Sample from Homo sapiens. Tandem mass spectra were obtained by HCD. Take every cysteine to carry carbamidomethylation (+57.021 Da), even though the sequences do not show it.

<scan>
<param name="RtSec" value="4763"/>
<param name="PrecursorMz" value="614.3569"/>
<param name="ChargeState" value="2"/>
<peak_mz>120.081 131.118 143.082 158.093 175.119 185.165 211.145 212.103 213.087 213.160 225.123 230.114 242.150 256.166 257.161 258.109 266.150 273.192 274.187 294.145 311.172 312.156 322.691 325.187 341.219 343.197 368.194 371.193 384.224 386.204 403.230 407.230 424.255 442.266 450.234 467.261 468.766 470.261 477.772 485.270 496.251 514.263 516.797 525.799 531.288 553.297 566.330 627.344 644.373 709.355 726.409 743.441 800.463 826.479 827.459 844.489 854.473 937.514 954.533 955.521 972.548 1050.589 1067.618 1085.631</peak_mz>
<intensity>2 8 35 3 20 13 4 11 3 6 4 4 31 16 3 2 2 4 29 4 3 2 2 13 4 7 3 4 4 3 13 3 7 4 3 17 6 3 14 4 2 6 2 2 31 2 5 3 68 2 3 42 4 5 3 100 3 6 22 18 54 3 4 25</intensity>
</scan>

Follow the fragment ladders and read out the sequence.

The precursor, m/z 614.3569 with charge state 2+, has neutral mass 1226.699 Da.

From a start of water plus a proton (19.018), the y ions read from the C-terminal end:
y1 175.119: +156.101 = R
y2 274.187: +99.068 = V
y3 403.230: +129.043 = E
y4 531.288: +128.058 = Q
y5 644.373: +113.085 = L/I
y6 743.441: +99.068 = V
y7 844.489: +101.048 = T
y8 972.548: +128.059 = Q
y9 1085.631: +113.083 = L/I
Gap between the last y ion and the whole peptide (MH+): 142.08 = tentatively A + A

b series, read from the N-terminus, starting from a proton (1.007):
b(n) 143.082: +142.075 = tentatively A + A
b(n) 256.166: +113.084 = L/I
b(n) 384.224: +128.058 = Q
b(n) 485.270: +101.046 = T
b(n) 954.533: +469.263 = residues left unassigned
Gap between the last b ion and the whole peptide (MH+, less water): 255.16 = tentatively R + V, order unknown

Putting the steps together: <142.075>LQTVLQEVR. This is not a full sequence. L is written for L/I.

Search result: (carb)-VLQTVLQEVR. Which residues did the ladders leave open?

The gap of 142.075 is (carb)-V, calculated 142.074.
Calculated mass 1226.698 Da; observed 1226.699 Da.

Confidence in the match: secure, 99%
Labelled peaks: 175.119 -> y1, 274.187 -> y2, 403.230 -> y3, 531.288 -> y4, 644.373 -> y5, 322.691 -> y5 2+, 743.441 -> y6, 844.489 -> y7, 972.548 -> y8, 1085.631 -> y9, 143.082 -> b1, 256.166 -> b2, 384.224 -> b3, 485.270 -> b4, 954.533 -> b8, 158.093 -> y1-NH3, 257.161 -> y2-NH3, 386.204 -> y3-NH3, 514.263 -> y4-NH3, 627.344 -> y5-NH3, 726.409 -> y6-NH3, 826.479 -> y7-H2O, 827.459 -> y7-NH3, 955.521 -> y8-NH3, 477.772 -> y8-H2O 2+, 1067.618 -> y9-H2O, 467.261 -> b4-H2O, 566.330 -> b5-H2O, 185.165 -> internal VL-CO, 212.103 -> internal QT-H2O, 213.160 -> internal VL, 230.114 -> internal QT, 242.150 -> internal LQ, 258.109 -> internal QE, 325.187 -> internal LQT-H2O, 341.219 -> internal VLQ, 343.197 -> internal LQT, 371.193 -> internal LQE, 442.266 -> internal LQTV, 470.261 -> internal VLQE